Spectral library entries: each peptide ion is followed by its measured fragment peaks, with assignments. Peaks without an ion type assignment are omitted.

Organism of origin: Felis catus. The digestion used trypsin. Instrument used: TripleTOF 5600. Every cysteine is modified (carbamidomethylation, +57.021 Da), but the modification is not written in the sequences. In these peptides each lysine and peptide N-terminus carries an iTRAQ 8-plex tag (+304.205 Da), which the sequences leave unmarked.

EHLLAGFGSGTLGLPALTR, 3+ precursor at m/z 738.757
110.071 (190) (imm(H))
158.092 (28) (y(1)-17)
169.097 (90) (int(PA))
175.119 (119) (y(1))
187.145 (32) (int(TL-28))
215.139 (33) (int(TL))
242.148 (28) (int(LAG))
259.141 (38) (y(2)-17)
276.166 (31) (y(2))
282.181 (65) (int(LPA))
305.211 (47) (cleaved tag)
339.203 (34) (int(GLPA))
383.231 (37) (int(PALT))
389.253 (33) (y(3))
399.246 (113) (b(4)^2)
460.290 (56) (y(4))
540.314 (136) (y(5)-17)
543.320 (56) (y(11)^2)
557.342 (462) (y(5))
571.314 (999) (b(2))
656.401 (56) (a(3))
670.433 (89) (y(6))
684.400 (292) (b(3))
727.450 (665) (y(7))
744.399 (35) (b(12)^2)
769.489 (30) (a(4))
797.481 (128) (b(4))
840.526 (193) (y(8))
868.532 (74) (b(5))
925.543 (114) (b(6))
941.581 (72) (y(9))
998.615 (132) (y(10))
1085.643 (93) (y(11))
1129.623 (61) (b(8))
1142.639 (144) (y(12))
1198.655 (31) (b(9)-18)
1273.686 (30) (b(10))
1346.738 (65) (y(14))
1356.723 (83) (b(11)-18)
1417.775 (63) (y(15))
Confidence in the match: very high, 99%

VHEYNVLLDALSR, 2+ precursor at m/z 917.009
110.073 (255) (imm(H))
136.077 (241) (imm(Y))
175.120 (304) (y(1))
262.155 (177) (y(2))
376.281 (246) (a(1))
377.184 (72) (int(YNV))
404.278 (999) (b(1))
446.268 (461) (y(4))
513.349 (107) (a(2))
541.342 (232) (b(2))
670.373 (177) (b(3))
674.375 (149) (y(6))
706.373 (107) (y(12)-18^2)
787.456 (84) (y(7))
886.535 (105) (y(8))
1000.589 (183) (y(9))
1046.561 (121) (b(6))
1159.622 (93) (b(7))
1163.650 (77) (y(10))
1274.670 (93) (y(11)-18)
1292.705 (246) (y(11))
1387.734 (77) (b(9))
1388.749 (126) (b(9)+i)
1411.727 (97) (y(12)-18)
1429.752 (858) (y(12))
Confidence in the match: very high, 99%

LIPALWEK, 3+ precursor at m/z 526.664
159.090 (835) (imm(W))
282.177 (95) (y(2)-17^2)
390.305 (128) (a(1))
418.294 (999) (b(1))
451.313 (753) (y(1))
503.379 (137) (a(2))
531.376 (625) (b(2))
562.343 (123) (y(2)-18)
572.347 (59) (y(7)-17^2)
580.367 (199) (y(2))
628.434 (59) (b(3))
699.480 (157) (b(4))
749.416 (97) (y(3)-17)
766.454 (64) (y(3))
812.570 (92) (b(5))
Confidence in the match: very high, 99%